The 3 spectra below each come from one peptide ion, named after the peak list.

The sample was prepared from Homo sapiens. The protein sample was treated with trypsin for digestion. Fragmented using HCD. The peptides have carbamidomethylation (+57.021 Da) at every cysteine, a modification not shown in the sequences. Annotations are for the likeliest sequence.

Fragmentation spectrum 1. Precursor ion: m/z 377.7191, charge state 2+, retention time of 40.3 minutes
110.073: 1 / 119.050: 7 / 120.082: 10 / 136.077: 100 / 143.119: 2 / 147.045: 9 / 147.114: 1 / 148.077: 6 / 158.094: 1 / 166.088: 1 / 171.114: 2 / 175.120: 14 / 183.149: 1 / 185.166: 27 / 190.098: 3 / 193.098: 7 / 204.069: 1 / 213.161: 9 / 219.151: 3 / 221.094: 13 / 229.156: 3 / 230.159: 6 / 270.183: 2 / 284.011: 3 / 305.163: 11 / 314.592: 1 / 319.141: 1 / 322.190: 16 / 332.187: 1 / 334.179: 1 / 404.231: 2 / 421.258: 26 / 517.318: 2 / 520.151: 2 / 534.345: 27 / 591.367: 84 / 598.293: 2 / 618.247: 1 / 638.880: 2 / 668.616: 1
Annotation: 120.08 [imm F], 136.08 [imm Y], 143.12 [int. GL-CO], 158.09 [y1-NH3], 171.11 [int. GL], 175.12 [y1], 185.17 [int. LV-CO], 193.10 [a2], 213.16 [int. LV], 221.09 [b2], 270.18 [int. GLV], 305.16 [y2-NH3], 322.19 [y2], 334.18 [b3], 404.23 [y3-NH3], 421.26 [y3], 517.32 [y4-NH3], 534.35 [y4], 591.37 [y5]
Leading candidate: YGLVFR
Match confidence: 99%
Elemental formula: C37H55N9O8
Protein: Tigger transposable element-derived protein 4 (TIGD4, Q8IY51)
Residues: 140-145
Neutral mass: 753.424 Da

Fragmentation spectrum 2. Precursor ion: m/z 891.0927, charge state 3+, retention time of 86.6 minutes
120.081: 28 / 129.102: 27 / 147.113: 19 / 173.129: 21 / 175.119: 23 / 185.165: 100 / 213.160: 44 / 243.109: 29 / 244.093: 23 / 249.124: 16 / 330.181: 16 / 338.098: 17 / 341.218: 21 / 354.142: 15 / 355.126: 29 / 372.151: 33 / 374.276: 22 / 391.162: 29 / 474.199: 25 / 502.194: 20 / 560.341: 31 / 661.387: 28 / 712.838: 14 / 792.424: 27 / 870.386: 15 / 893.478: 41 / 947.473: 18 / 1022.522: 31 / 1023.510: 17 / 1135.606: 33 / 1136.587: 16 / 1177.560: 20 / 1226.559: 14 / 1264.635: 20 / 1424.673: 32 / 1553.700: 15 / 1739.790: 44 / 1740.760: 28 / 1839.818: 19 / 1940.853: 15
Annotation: 120.08 [imm F], 129.10 [y1-H2O], 147.11 [y1], 185.17 [a2], 213.16 [b2], 243.11 [int. QN], 244.09 [int. NE], 249.12 [int. FT], 341.22 [b3], 354.14 [int. QNE-H2O], 372.15 [int. QNE], 374.28 [y3], 391.16 [int. NEF], 560.34 [y5], 661.39 [y6], 712.84 [y12++], 792.42 [y7], 870.39 [y15++], 893.48 [y8], 1022.52 [y9], 1135.61 [y10], 1264.64 [y11], 1424.67 [y12], 1553.70 [y13], 1739.79 [y15]
Leading candidate: VIQNEFTVGEECELETMTGEKVK at M+1
Match confidence: 85%
Elemental formula: C113H184N28O42S2
Protein: Fatty acid-binding protein, liver (FABP1, P07148)
Residues: 58-80
Neutral mass: 2670.256 Da (M+1 peak)

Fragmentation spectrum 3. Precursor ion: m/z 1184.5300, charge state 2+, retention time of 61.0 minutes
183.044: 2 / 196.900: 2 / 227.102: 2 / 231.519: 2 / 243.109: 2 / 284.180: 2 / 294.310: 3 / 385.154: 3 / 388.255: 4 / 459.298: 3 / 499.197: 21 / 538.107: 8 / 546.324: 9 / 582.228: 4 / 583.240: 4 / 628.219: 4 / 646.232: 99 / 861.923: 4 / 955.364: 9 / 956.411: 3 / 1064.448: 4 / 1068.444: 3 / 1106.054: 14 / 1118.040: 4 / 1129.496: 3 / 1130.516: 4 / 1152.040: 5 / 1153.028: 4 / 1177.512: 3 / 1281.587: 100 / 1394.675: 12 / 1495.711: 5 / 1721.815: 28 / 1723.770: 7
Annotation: 227.10 [int. PE], 243.11 [int. QN], 385.15 [b3-NH3], 388.26 [y4], 499.20 [b4-NH3], 546.32 [y6], 1281.59 [y12], 1394.68 [y13], 1495.71 [y14], 1721.82 [y16]
Leading candidate: CIQNMPETLPNNSCYSAGIAK
Match confidence: 90%
Elemental formula: C98H158N28O34S3
Protein: Tumor necrosis factor ligand superfamily member 13B (TNFSF13B, Q9Y275)
Residues: 232-252
Neutral mass: 2367.045 Da